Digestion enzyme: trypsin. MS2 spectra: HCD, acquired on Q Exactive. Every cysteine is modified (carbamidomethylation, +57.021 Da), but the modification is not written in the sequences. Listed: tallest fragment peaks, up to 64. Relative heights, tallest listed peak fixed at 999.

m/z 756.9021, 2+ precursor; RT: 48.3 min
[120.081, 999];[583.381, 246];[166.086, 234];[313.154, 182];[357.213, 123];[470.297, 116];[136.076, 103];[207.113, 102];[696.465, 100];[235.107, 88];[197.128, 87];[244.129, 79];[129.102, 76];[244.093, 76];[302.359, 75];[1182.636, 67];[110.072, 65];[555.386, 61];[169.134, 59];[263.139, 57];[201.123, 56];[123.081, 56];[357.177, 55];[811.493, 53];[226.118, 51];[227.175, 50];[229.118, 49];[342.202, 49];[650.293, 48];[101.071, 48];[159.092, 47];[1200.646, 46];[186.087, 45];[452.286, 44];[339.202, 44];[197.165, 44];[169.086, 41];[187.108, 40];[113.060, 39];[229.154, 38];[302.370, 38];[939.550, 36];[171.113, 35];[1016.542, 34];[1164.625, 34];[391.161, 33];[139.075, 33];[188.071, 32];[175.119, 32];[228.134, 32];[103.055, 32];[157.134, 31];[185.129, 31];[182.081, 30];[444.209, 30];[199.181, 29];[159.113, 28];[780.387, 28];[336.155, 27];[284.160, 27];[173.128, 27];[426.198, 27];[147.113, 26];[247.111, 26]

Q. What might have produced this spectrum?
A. KDILILDQSSSFF - confident, 99%

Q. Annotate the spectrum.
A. 120.081 F immonium, 583.381 b5, 166.086 y1, 313.154 y2, 357.213 b3, 470.297 b4, 207.113 internal SF-CO, 696.465 b6, 235.107 internal SF, 244.129 b2, 244.093 internal DQ, 1182.636 b11-H2O, 555.386 a5, 201.123 internal DI-CO, 357.177 internal LDQ, 811.493 b7, 226.118 b2-H2O, 227.175 internal IL, 229.118 internal DI, 342.202 internal DIL, 101.071 Q immonium, 1200.646 b11, 452.286 b4-H2O, 339.202 b3-H2O, 939.550 b8, 444.209 internal LDQS, 199.181 internal IL-CO

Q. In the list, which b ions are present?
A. b2, b3, b4, b5, b6, b7, b8 and b11.

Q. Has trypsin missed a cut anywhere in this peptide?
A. 1, located after K1.

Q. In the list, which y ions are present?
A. y1 and y2.